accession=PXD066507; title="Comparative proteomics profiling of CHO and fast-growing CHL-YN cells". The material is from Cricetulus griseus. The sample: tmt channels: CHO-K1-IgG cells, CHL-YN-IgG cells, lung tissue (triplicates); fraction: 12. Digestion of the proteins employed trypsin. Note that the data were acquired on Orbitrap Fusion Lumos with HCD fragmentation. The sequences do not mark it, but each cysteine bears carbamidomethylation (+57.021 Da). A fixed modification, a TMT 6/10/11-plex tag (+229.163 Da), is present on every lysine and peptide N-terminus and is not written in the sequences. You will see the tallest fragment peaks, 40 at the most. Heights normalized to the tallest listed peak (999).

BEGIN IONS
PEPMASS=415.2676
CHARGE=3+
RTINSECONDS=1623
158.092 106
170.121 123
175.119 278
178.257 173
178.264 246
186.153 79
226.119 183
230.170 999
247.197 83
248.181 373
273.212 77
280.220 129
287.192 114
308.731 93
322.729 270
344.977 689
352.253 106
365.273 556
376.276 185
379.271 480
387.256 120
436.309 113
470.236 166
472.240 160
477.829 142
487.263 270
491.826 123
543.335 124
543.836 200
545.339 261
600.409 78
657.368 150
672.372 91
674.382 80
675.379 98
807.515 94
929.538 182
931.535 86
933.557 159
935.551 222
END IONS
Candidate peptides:
  KGLPQSR, 99%
Theoretical neutral mass: 1242.7814 Da; Mass error: -0.3 ppm; Backbone bonds with an ion: 5 of 6; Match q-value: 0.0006; Observed mass: 1242.781 Da
Annotation:
m/z 175.119: y1+
m/z 487.263: y4+
m/z 657.368: y6+
m/z 322.729: b2++
m/z 379.271: b3++
m/z 491.826: b5++
m/z 158.092: y1-NH3+
m/z 470.236: y4-NH3+
m/z 230.170: cleaved tag